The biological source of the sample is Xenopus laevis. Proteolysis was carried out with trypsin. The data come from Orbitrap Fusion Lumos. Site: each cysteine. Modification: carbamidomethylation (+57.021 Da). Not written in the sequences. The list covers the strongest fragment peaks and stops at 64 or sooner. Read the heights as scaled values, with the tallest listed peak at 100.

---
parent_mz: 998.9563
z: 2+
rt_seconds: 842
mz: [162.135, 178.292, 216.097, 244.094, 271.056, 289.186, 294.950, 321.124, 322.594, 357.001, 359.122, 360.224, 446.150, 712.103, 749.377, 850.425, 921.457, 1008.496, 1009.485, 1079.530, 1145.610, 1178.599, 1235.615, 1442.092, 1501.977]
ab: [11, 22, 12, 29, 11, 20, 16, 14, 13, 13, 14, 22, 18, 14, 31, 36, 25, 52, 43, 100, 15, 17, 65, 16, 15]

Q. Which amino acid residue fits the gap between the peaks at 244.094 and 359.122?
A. With a residue mass of 115.027, aspartate (D) matches the gap of 115.028.

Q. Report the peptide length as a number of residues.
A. 22 residues in total.

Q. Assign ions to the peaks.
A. {"y3": 289.19, "y4": 360.22, "y9": 749.38, "y10": 850.43, "y11": 921.46, "y12": 1008.50, "y13": 1079.53, "y14": 1178.60, "y15": 1235.62, "b2": 244.09, "b3": 359.12, "b4": 446.15, "a2": 216.10}

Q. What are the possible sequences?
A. NEDSSTQGVASATGSSSAAAAK
P(correct): 99%
Other candidates: none

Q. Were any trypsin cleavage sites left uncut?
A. Zero missed sites.

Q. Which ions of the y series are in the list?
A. y3, y4, y9, y10, y11, y12, y13, y14 and y15.

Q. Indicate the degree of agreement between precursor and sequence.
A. Error in ppm: 0.0 (calculated m/z 998.9563).